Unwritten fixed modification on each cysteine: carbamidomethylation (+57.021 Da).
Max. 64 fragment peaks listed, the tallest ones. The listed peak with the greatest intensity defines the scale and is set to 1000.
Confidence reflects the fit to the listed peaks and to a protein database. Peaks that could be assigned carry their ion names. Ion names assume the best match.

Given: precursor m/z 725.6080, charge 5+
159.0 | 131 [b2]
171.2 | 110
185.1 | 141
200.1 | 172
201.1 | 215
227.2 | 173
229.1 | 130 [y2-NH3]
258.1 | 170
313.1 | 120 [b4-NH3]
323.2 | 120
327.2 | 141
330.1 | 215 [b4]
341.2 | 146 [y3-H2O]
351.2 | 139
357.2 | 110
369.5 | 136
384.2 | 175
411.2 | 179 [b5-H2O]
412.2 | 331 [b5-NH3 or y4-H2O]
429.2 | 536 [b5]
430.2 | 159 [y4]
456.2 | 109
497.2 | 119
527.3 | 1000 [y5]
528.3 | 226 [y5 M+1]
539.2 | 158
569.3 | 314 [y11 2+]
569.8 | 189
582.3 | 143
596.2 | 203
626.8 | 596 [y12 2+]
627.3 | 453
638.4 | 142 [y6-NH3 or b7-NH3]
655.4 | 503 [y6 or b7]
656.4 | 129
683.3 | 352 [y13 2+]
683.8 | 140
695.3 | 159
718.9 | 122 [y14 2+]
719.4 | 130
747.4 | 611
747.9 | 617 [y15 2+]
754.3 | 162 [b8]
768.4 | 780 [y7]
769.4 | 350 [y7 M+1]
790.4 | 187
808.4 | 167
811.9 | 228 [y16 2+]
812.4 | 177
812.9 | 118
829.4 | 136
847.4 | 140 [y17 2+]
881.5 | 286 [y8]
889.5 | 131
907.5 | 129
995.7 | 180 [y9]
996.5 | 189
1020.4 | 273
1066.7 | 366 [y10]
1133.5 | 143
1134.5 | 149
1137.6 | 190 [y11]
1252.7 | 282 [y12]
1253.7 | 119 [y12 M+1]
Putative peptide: SAGNVILVIDEVHTLIGAGAAEGAIDAANILKPALAR
Estimated confidence: confident
Modifications: none
Elemental formula: C160H271N45O50
Calculated monoisotopic mass: 3623.0046 Da
Precursor mass error: -0.3 ppm
Matched intensity: 59%
Bonds covered: 17 of 36
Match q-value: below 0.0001
Protein match: ATPase AAA-2 (Tery_2437, Q112C2)
Position in protein: 269-305
Organism: Trichodesmium erythraeum
Stretches of unproven order: S1-A2, G3-N4, I6-V8, I9-A20, L31-K32, A34-R37

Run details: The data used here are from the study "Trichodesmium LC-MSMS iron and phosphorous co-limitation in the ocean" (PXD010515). Biological source: Trichodesmium erythraeum IMS101. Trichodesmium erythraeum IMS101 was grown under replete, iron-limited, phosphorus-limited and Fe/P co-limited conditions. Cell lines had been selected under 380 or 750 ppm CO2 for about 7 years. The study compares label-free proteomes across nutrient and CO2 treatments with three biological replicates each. Sample conditions: strain: IMS101. Proteins were proteolysed with trypsin. Instrument | Orbitrap Fusion. Fragment masses are of low resolution, good to about 0.5 m/z.